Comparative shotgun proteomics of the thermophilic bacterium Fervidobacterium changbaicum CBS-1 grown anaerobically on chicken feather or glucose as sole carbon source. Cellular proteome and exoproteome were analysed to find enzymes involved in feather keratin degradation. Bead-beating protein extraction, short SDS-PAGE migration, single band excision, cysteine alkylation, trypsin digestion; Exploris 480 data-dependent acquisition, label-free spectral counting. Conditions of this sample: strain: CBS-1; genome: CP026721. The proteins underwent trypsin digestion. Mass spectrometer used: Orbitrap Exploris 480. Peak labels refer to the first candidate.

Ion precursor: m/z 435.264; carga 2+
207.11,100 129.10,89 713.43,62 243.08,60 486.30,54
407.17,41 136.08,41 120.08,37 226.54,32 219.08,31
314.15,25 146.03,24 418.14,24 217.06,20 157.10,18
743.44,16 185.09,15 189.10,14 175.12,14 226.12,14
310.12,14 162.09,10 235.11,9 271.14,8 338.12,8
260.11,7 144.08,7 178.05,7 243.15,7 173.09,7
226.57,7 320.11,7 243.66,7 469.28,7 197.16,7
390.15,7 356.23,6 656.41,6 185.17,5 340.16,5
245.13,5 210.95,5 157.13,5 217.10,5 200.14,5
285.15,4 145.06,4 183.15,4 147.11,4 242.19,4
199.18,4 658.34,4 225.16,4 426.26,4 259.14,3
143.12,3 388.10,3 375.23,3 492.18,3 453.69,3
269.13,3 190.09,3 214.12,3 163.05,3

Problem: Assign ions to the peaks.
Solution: 129.10 a2 | 157.10 b2 | 175.12 y1 | 214.12 b3 | 243.15 a4 | 243.66 y4^2+ | 259.14 y2-17 | 271.14 b4 | 426.26 prec-18^2+ | 469.28 y4-17 | 486.30 y4 | 656.41 y6 | 713.43 y7

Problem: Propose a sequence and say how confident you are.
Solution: GVGGIPITR
Posterior probability: 0.98

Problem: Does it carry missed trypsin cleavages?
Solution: Missed sites: 0.

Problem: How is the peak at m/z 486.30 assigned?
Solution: mz=486.30; ion=y4; description=the last 4 residues (PITR), charge 1+